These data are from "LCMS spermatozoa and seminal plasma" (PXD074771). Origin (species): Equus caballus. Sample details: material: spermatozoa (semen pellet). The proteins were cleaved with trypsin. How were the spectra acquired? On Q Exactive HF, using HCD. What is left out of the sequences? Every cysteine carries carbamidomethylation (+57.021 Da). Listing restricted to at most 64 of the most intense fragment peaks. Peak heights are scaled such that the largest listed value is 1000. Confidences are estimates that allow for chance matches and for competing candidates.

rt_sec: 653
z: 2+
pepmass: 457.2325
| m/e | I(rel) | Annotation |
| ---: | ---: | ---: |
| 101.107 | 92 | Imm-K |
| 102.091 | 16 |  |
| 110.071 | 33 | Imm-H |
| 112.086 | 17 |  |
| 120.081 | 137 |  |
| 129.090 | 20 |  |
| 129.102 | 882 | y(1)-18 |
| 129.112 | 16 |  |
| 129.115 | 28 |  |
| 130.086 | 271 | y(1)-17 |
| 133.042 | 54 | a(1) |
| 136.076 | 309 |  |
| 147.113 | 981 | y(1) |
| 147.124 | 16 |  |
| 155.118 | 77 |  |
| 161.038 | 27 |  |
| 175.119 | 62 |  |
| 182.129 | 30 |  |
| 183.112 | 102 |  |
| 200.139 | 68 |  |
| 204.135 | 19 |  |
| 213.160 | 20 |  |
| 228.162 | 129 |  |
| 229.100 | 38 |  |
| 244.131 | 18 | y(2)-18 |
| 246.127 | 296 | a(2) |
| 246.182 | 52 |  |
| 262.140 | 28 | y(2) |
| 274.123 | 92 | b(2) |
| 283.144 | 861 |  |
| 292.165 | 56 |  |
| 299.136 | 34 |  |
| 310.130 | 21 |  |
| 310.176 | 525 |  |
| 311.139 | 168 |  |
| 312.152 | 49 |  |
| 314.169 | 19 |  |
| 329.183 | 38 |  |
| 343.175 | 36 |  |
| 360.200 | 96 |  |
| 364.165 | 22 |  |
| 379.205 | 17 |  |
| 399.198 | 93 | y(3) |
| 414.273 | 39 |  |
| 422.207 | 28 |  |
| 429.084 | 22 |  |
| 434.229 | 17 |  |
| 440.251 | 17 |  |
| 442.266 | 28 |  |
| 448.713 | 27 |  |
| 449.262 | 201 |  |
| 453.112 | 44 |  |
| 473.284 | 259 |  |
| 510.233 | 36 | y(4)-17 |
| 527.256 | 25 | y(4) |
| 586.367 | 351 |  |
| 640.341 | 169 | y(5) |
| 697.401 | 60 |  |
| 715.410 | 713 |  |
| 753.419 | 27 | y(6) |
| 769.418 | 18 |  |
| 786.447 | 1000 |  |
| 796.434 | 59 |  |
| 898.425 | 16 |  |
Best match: CLLQHS(+27.99)K
Assignment confidence: strong, 90%
Next best: none
Molecular formula: C38H64N12O12S | Mass error: +1.9 ppm | Explained intensity: 34%